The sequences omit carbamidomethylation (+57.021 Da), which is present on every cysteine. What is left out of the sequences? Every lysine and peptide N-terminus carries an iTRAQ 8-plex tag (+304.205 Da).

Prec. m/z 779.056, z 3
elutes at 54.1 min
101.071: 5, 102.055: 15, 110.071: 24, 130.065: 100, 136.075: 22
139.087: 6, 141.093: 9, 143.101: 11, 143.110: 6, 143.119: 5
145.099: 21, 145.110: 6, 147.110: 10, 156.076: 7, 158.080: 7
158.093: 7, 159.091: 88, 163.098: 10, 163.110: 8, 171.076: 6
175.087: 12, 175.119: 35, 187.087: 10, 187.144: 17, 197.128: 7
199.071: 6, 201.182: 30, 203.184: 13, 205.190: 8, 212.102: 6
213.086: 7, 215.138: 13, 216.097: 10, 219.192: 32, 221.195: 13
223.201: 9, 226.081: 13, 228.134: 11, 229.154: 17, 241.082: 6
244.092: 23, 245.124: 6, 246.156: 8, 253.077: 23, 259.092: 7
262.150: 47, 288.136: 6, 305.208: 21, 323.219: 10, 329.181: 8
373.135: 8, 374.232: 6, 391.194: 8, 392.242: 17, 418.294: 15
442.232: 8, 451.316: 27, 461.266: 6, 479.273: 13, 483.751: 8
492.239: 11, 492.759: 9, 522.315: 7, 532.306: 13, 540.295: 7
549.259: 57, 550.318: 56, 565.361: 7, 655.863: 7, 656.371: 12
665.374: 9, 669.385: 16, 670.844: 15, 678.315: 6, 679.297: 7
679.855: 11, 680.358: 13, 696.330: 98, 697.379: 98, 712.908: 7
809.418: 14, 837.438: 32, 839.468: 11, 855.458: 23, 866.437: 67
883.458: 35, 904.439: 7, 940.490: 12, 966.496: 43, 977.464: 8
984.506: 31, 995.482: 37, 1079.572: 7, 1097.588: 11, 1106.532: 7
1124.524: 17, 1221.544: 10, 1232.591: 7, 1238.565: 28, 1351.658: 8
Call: SSAFWTLNEEGIFGTESR
Confidence: firm, 99%
Next best: none
Modifications: only the fixed ones | Chemical formula: C97[13C]7H155N26[15N]O34 | Matched intensity: 59% | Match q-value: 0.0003 | From protein: Peptidase M60 domain-containing protein (C7M84_016017, A0A423SPC0) | Taxon: Penaeus vannamei | Precursor neutral mass: 2334.146 Da
Annotated peaks:
m/z 696.330: y6
m/z 697.379: b4
m/z 159.091: immonium W
m/z 866.437: y8
m/z 549.259: y5
m/z 550.318: b3
m/z 262.150: y2
m/z 966.496: b6-H2O
m/z 995.482: y9
m/z 175.119: y1
m/z 883.458: b5
m/z 984.506: b6
m/z 1238.565: y11
m/z 244.092: NE internal
m/z 392.242: b1
m/z 1124.524: y10
m/z 187.144: TL-CO internal
m/z 669.385: a4
m/z 102.055: immonium E
m/z 809.418: y7
m/z 226.081: NE-H2O internal
m/z 479.273: b2
m/z 215.138: TL internal
m/z 532.306: b3-H2O
m/z 492.239: y4
m/z 228.134: LN internal
m/z 1097.588: b7
m/z 1221.544: y11-NH3
m/z 216.097: NE-CO internal
m/z 977.464: y9-H2O
m/z 329.181: TLN internal
m/z 391.194: y3
m/z 373.135: NEE internal
m/z 1351.658: y12
m/z 158.093: y1-NH3
m/z 1106.532: y10-H2O
m/z 1079.572: b7-H2O
m/z 679.297: y6-NH3
m/z 197.128: TL-H2O internal
m/z 259.092: EE internal
m/z 522.315: a3
m/z 678.315: y6-H2O
m/z 288.136: WT internal
m/z 245.124: y2-NH3
m/z 241.082: EE-H2O internal
m/z 461.266: b2-H2O

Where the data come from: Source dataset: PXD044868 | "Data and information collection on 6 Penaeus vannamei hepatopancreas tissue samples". The sample was taken from Penaeus vannamei. Sample details: material: hepatopancreas; treatment: white spot syndrome virus infection; time: 12 h post infection. Protease for the digest: trypsin. Data acquired on Q Exactive HF.